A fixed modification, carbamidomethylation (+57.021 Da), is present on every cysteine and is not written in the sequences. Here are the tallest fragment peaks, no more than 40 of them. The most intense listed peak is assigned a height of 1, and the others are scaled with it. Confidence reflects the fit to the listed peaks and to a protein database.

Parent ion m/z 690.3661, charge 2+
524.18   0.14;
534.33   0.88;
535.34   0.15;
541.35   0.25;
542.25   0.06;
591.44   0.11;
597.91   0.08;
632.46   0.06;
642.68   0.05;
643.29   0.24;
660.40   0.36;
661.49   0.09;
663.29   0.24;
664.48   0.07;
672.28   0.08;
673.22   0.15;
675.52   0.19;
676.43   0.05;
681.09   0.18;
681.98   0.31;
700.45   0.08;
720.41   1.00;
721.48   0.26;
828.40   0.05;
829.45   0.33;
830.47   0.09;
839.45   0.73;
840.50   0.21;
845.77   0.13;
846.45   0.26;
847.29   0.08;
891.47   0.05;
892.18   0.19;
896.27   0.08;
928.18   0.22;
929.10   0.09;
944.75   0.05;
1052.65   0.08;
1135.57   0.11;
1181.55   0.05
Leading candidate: VVENVLGEPFDR[+6.0201] (prob. 0.55)
Measured neutral mass: 1378.718 Da
Assignments: 524.18 = b5-17 | 541.35 = b5 | 542.25 = b5 iso1 | 591.44 = y10^2 | 839.45 = y7 | 1052.65 = y9

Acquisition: Organism: Saccharomyces cerevisiae. Sample conditions: run type: fraction series; material: daughter cells; time: one synchronized cell cycle from virgin G1 cells; fraction: 3. Proteins were digested with trypsin. Instrument: LTQ Orbitrap. Low-resolution MS/MS; allow 0.5 m/z on fragment masses.